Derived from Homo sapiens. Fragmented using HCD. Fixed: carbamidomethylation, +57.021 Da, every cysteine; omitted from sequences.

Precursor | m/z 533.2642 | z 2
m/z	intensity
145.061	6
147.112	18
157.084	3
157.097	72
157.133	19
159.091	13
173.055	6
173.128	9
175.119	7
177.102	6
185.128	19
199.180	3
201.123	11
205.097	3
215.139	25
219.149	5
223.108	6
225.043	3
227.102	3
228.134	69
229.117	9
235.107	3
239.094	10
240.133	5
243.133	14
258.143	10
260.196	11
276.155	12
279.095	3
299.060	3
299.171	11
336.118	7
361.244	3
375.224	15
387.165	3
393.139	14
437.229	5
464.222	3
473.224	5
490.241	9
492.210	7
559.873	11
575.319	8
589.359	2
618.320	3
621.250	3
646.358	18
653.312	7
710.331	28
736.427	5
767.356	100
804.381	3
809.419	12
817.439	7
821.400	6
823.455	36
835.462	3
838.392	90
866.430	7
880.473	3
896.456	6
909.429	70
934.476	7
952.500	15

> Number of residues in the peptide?
A total of 10 residues.

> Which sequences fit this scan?
(carb)-LAAGGYDVEK
Conf.: 99%

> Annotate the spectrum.
y7+ 767.356; y8+ 838.392; b1+ 157.097; y9+ 909.429; b2+ 228.134; y6+ 710.331; y1+ 147.112; y3+ 375.224; int(GGYD) 393.139; y2+ 276.155; int(VE-CO) 201.123; b3+ 299.171; y2-H2O+ 258.143; int(VE) 229.117; y5+ 653.312; int(GYD) 336.118; y4-NH3+ 473.224; int(YD) 279.095